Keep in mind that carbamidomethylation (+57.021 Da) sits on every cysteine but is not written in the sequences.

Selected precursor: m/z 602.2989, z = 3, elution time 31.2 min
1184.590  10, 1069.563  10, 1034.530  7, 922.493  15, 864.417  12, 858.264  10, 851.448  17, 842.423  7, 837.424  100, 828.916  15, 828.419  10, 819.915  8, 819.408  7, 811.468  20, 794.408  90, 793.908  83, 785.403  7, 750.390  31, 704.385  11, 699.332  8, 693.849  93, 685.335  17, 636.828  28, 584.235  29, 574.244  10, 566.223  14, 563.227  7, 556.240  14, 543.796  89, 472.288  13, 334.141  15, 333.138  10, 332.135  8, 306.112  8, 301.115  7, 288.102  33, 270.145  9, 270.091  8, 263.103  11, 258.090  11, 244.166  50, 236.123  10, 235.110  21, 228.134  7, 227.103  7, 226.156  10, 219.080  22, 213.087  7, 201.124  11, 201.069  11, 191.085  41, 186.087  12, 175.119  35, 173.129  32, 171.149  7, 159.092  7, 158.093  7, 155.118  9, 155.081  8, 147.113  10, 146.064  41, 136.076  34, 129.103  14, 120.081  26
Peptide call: MSSINADFAFNLYRR
Confidence in the match: 99%
PTMs: none; Calculated monoisotopic mass: 1803.8726 Da; Matched intensity: 71%; Source protein: Thyroxine-binding globulin (SERPINA7, P05543); Position in protein: 42-56; Organism: Homo sapiens; Measured neutral mass: 1803.875 Da; Order not shown by the fragments: A6-D7, F8-R14
Fragment matches:
m/z 120.081: F immonium
m/z 136.076: Y immonium
m/z 158.093: y1-17
m/z 173.129: internal-SI-28
m/z 175.119: y1
m/z 186.087: internal-NA
m/z 191.085: a2
m/z 201.069: b2-18
m/z 201.124: internal-SI
m/z 219.080: b2
m/z 228.134: internal-IN
m/z 235.110: internal-DF-28
m/z 263.103: internal-DF
m/z 288.102: b3-18
m/z 301.115: internal-NAD
m/z 306.112: b3
m/z 334.141: internal-ADF
m/z 543.796: y8^2
m/z 636.828: y10^2
m/z 685.335: y11-17^2
m/z 693.849: y11^2
m/z 704.385: y5-17
m/z 750.390: y12^2
m/z 793.908: y13^2
m/z 794.408: y13^2+i
m/z 828.419: y14-18^2
m/z 828.916: y14-17^2
m/z 837.424: y14^2
m/z 851.448: y6-17
m/z 922.493: y7-17
m/z 1069.563: y8-17
m/z 1184.590: y9-17

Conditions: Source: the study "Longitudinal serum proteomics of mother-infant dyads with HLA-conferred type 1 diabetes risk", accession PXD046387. The sample was taken from Homo sapiens. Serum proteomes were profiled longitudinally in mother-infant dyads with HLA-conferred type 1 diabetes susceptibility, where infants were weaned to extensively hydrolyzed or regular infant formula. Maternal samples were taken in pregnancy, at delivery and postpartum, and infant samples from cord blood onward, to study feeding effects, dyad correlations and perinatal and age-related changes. Recorded for this sample: material: serum; clinical group: HLA-conferred type 1 diabetes risk; time: time of delivery. Digestion: trypsin. Data were collected with HCD fragmentation on Q Exactive HF.